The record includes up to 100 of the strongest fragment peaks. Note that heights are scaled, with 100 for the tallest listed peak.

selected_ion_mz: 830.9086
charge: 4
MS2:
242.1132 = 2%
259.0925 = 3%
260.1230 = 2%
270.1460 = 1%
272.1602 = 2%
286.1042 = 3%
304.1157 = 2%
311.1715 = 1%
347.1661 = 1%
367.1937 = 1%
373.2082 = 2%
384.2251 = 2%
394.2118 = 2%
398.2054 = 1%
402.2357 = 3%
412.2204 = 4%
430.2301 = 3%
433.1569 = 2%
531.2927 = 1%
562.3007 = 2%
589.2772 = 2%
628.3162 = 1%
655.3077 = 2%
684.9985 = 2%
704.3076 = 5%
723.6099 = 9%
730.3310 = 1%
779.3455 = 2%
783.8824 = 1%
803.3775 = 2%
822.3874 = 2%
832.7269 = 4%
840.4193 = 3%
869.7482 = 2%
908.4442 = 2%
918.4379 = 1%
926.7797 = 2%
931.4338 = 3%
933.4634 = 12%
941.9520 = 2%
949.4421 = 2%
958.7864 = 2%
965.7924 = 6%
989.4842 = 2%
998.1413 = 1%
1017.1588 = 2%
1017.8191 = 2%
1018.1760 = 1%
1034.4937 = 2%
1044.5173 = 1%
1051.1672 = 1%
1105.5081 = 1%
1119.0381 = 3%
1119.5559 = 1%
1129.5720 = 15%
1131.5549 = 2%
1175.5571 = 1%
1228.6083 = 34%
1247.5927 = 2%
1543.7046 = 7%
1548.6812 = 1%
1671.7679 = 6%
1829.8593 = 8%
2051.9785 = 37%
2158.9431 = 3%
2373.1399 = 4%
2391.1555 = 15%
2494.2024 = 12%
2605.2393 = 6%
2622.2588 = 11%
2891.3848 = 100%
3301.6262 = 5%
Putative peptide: GLTGTP(ox)GVQGAEGKP(ox)GPLGAP(ox)GEDGRP(ox)GPAGSTGTR (prob. 30%) / GLTGTP(ox)GVQGAEGKPGP(ox)LGAP(ox)GEDGRP(ox)GPAGSTGTR (prob. 5%) / other (prob. 65%)
The fragments leave the site open.
Observed mass: 3319.605 Da
Peaks accounted for for the first candidate: 1129.5720 y12; 1543.7046 y16; 1671.7679 y18 +GA; 2051.9785 y22; 1119.0381 y24^2+ +GK; 2494.2024 y27 +GAE; 1247.5927 y27^2+; 2622.2588 y28 +Q; 926.7797 y30^3+ +GV; 2891.3848 y31 +P(ox); 998.1413 y32^3+ +T; 1017.1588 y33^3+ +G; 272.1602 b3 +GLT; 430.2301 b5 +GT; 2605.2393 y28-17; 311.1715 b4-18; 412.2204 b5-18; 402.2357 a5; 242.1132 int. GAP(ox); 260.1230 int. TGT; 270.1460 int. P(ox)GV; 373.2082 int. LTGT; 398.2054 int. P(ox)GVQ

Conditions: Sample source (organism): Danio rerio. Conditions of this sample: material: regenerating mandible tissue. Cleavage enzyme: trypsin. Source instrument: Q Exactive HF. Charge deconvolution was applied to those fragments whose charge was readable.